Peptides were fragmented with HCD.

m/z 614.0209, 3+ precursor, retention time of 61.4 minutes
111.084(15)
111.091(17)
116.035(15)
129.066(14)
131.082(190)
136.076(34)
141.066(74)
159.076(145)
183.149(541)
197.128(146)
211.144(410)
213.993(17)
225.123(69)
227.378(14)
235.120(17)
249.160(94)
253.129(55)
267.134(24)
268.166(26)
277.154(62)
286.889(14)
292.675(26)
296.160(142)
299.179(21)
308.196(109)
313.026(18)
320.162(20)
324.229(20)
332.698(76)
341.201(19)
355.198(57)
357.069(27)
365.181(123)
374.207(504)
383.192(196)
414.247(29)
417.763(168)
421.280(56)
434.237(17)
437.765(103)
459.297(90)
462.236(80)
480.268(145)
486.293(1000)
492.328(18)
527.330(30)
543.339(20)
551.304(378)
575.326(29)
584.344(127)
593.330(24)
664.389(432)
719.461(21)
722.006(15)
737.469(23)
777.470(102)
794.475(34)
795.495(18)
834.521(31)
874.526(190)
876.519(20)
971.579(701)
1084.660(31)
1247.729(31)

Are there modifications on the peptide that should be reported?
Yes, record cyclisation to pyroglutamate on the N-terminus.

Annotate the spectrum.
* 253.129 = y2
* 480.268 = y4
* 551.304 = y5
* 664.389 = y6
* 332.698 = y6 2+
* 777.470 = y7
* 874.526 = y8
* 437.765 = y8 2+
* 971.579 = y9
* 486.293 = y9 2+
* 1084.660 = y10
* 1247.729 = y11
* 225.123 = b2
* 296.160 = b3
* 383.192 = b4
* 593.330 = b6
* 235.120 = y2-H2O
* 365.181 = b4-H2O
* 462.236 = b5-H2O
* 197.128 = a2
* 268.166 = a3
* 355.198 = a4
* 131.082 = int. AS-CO
* 141.066 = int. AS-H2O
* 159.076 = int. AS
* 183.149 = int. PI-CO
* 211.144 = int. PI
* 249.160 = int. IY-CO
* 277.154 = int. IY
* 308.196 = int. LPP
* 324.229 = int. PIL
* 374.207 = int. PIY
* 421.280 = int. LPPI
* 584.344 = int. PIYLP
* 136.076 = imm(Y)

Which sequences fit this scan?
- [Gln->pyro-Glu]-QIASPIYLPPILAARPH 99%

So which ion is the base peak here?
At m/z 486.293: y9 2+, corresponding to the last 9 residues (PPILAARPH), charge 2+.

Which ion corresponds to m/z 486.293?
The ion y9 2+ accounts for m/z 486.293: the last 9 residues (PPILAARPH), charge 2+.

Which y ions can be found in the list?
y2, y4, y5, y6, y7, y8, y9, y10 and y11.